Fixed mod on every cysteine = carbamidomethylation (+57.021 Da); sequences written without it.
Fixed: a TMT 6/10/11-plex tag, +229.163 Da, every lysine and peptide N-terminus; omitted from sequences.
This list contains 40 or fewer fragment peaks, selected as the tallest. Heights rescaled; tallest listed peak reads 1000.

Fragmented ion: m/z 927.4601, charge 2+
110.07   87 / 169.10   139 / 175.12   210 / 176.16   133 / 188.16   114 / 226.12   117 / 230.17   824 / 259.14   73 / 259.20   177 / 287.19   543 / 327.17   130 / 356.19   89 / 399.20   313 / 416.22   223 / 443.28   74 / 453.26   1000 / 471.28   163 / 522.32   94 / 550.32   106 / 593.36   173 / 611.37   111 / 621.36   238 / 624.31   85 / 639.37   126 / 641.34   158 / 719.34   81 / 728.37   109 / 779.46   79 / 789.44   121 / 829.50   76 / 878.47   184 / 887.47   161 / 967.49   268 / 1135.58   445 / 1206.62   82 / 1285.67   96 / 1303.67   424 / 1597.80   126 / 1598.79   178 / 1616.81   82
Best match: GPS(ph)PAPAPAASPQPGSR (confidence 0.99)
Elemental formula: C74[13C]4H126N22[15N]O27P
Matched intensity: 76%
Backbone bonds with an ion: 9 of 16
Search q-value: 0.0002
Protein: Zinc finger protein ZFPM1 (ZFPM1, Q8IX07)
Observed mass: 1852.906 Da
Matched peaks: 175.12 = y1 | 416.22 = y4 | 641.34 = y6 | 728.37 = y7 | 967.49 = y10 | 1135.58 = y12 | 1206.62 = y13 | 1303.67 = y14 | 287.19 = b1 | 719.34 = b5 | 399.20 = y4-17 | 624.31 = y6-17 | 1285.67 = y14-18 | 453.26 = b3-98 | 550.32 = b4-98 | 621.36 = b5-98 | 789.44 = b7-98 | 259.20 = a1 | 878.47 = p-98^2 | 169.10 = internal PA | 226.12 = internal PQ | 327.17 = internal PAAS | 230.17 = tag ion

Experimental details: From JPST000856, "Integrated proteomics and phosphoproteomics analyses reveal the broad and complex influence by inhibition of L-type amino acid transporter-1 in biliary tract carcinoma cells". The biological material was derived from Homo sapiens. The sample: strain: KKU-100; material: biliary tract cancer cells; extract: IMAC phosphopeptide enrichment. Protein digestion was performed with trypsin. The mass spectrometer used for acquisition was Q Exactive.